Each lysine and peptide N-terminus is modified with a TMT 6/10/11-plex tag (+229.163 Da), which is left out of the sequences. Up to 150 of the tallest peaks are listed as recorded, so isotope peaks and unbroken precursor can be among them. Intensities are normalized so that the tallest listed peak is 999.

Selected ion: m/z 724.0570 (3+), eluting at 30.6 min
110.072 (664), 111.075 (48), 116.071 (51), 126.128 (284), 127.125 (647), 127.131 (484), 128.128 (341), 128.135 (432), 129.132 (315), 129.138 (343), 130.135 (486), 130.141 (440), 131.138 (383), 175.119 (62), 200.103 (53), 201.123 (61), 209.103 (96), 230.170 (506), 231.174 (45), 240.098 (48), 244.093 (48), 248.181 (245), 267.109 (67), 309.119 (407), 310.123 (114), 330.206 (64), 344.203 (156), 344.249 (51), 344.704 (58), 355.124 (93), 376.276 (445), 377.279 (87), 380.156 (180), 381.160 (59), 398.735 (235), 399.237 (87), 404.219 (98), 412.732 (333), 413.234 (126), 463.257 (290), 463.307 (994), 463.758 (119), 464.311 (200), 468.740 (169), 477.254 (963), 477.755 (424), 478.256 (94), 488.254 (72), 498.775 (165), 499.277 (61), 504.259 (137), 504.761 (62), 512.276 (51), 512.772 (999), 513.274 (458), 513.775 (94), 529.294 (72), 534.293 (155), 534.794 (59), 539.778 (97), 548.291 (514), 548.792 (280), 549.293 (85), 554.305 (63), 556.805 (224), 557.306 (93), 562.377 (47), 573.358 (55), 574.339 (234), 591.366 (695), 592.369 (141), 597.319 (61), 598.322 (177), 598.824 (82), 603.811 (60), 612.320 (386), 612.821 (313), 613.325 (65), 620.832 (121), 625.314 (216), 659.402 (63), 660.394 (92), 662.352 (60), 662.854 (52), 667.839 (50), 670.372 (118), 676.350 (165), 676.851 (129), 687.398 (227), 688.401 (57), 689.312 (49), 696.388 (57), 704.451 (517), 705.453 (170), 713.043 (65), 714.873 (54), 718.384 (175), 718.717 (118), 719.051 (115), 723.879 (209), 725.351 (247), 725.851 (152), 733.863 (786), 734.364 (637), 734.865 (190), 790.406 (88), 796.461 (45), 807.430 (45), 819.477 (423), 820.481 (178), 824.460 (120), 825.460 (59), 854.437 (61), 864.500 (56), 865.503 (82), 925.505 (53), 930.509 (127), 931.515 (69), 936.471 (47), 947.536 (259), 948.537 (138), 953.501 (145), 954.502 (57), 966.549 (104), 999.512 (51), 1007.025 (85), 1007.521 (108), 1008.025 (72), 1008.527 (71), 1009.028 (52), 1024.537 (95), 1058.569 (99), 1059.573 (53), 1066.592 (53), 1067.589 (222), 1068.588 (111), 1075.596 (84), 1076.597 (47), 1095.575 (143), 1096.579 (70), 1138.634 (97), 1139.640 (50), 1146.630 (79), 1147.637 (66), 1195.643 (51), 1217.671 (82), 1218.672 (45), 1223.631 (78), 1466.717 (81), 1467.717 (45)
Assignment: RTAEHEAAQQDLQSK
Assignment confidence: confident
Modified residues: only the fixed ones
Monoisotopic mass: 2169.1544 Da
Precursor error: -2.4 ppm
Intensity explained: 79%
Bonds covered: 11 of 14
Precursor neutral mass: 2169.149 Da
Matched peaks:
immonium H	110.072
immonium H M+1	111.075
reporter ion	126.128
reporter ion	127.125
reporter ion	127.131
reporter ion	128.128
reporter ion	128.135
reporter ion	129.132
reporter ion	129.138
reporter ion	130.135
reporter ion	130.141
reporter ion	131.138
AQ internal	200.103
cleaved tag	230.170
cleaved tag M+1	231.174
QD internal	244.093
EH internal	267.109
b_4++	344.203
b_4++ M+1	344.704
y_1	376.276
y_1 M+1	377.279
b_5-NH3++	404.219
b_5++	412.732
b_5++ M+1	413.234
y_2	463.307
y_2 M+1	464.311
b_6-NH3++	468.740
b_6++	477.254
b_6++ M+1	477.755
b_6++ M+2	478.256
b_7-NH3++	504.259
b_7-NH3++ M+1	504.761
b_7++	512.772
b_7++ M+1	513.274
b_7++ M+2	513.775
y_7-H2O++	529.294
b_8-NH3++	539.778
b_8++	548.291
b_8++ M+1	548.792
b_8++ M+2	549.293
y_3-H2O	573.358
y_3-NH3	574.339
y_3	591.366
y_3 M+1	592.369
b_9-NH3++	603.811
b_9++	612.320
b_9++ M+1	612.821
b_9++ M+2	613.325
a_4	659.402
b_10-NH3++	667.839
b_4-NH3	670.372
b_10++	676.350
b_10++ M+1	676.851
b_4	687.398
b_4 M+1	688.401
y_4	704.451
y_4 M+1	705.453
p-NH3+++	718.384
p-NH3+++ M+1	718.717
p-NH3+++ M+2	719.051
b_11++	733.863
b_11++ M+1	734.364
b_11++ M+2	734.865
b_12++	790.406
a_5	796.461
b_5-NH3	807.430
y_5	819.477
y_5 M+1	820.481
b_5	824.460
b_5 M+1	825.460
b_13++	854.437
a_6	925.505
y_6-NH3	930.509
y_6-NH3 M+1	931.515
b_6-NH3	936.471
y_6	947.536
y_6 M+1	948.537
b_6	953.501
b_6 M+1	954.502
b_7	1024.537
y_7-NH3	1058.569
y_7-NH3 M+1	1059.573
a_8	1067.589
a_8 M+1	1068.588
y_7	1075.596
y_7 M+1	1076.597
b_8	1095.575
b_8 M+1	1096.579
y_8	1146.630
y_8 M+1	1147.637
a_9	1195.643
y_9	1217.671
y_9 M+1	1218.672
b_9	1223.631
b_11	1466.717
b_11 M+1	1467.717

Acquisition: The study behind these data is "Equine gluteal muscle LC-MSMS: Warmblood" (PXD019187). The sample derives from Equus caballus. Protein digestion was performed with trypsin. Which instrument? Q Exactive HF.